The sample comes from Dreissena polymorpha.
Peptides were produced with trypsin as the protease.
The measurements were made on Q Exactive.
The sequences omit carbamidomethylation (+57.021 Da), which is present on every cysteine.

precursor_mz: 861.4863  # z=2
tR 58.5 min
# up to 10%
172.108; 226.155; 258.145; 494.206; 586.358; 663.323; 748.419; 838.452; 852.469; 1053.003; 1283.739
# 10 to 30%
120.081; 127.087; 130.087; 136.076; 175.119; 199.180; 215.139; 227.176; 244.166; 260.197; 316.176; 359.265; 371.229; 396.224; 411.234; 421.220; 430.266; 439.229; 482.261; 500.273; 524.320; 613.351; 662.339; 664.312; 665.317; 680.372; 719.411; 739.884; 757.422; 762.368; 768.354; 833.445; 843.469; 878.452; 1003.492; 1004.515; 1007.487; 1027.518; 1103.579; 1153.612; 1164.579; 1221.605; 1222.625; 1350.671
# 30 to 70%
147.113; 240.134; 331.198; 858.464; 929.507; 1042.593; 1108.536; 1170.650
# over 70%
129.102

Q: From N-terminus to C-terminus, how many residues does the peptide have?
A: Residues: 19.

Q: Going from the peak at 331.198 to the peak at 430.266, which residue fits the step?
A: The separation is 99.068, consistent with valine (V) at residue mass 99.068.

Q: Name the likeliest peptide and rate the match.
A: IGGGPGLQLATGNGVVSPK
Assignment confidence: good, 90%

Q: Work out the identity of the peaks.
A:
mz,ion
129.102,y1-18
130.087,y1-17
147.113,y1
226.155,y2-18
244.166,y2
331.198,y3
396.224,int. PGLQ
411.234,a6
421.220,b6-18
430.266,y4
439.229,b6
586.358,y6
680.372,b8
719.411,y15^2+
757.422,y8
858.464,y9
929.507,y10
1042.593,y11
1170.650,y12
1283.739,y13